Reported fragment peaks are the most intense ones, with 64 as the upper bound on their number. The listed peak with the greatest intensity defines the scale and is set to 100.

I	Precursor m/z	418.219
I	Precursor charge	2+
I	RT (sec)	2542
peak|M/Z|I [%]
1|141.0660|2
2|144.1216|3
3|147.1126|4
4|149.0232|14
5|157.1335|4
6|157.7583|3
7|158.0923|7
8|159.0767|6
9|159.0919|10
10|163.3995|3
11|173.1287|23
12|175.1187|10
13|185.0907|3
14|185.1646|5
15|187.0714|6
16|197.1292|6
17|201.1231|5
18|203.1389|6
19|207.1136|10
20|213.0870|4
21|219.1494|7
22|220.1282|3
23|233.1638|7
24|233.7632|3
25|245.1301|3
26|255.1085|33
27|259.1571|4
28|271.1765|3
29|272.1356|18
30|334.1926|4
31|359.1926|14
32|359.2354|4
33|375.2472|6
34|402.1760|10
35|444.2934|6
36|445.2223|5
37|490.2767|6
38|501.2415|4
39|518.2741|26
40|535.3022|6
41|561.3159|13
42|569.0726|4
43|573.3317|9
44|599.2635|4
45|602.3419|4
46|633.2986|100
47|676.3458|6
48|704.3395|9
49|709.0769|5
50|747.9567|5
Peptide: DRFVDAL (confidence 85%); else something else (confidence 15%)
Calculated mass: 834.4236 Da | Intensity explained: 50% | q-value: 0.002 | Protein: Heat shock protein 60 (MMYC01_201385, A0A175WCI9) | Protein positions: 421-427 | Protein's organism: Madurella mycetomatis | Peptide ends: one end was not made by the enzyme
Peak assignments:
- 633.30: b5
- 255.11: b2-NH3
- 518.27: b4
- 272.14: b2
- 402.18: b3-NH3
- 704.34: b6
- 187.07: int DA
- 490.28: a4
- 159.08: int DA-CO
- 203.14: y2
- 676.35: a6
- 501.24: b4-NH3

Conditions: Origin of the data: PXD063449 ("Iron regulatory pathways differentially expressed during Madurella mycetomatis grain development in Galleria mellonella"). The sample was taken from Madurella mycetomatis. Proteins were cut into peptides with trypsin. Acquisition details: instrument Q Exactive, fragmentation HCD.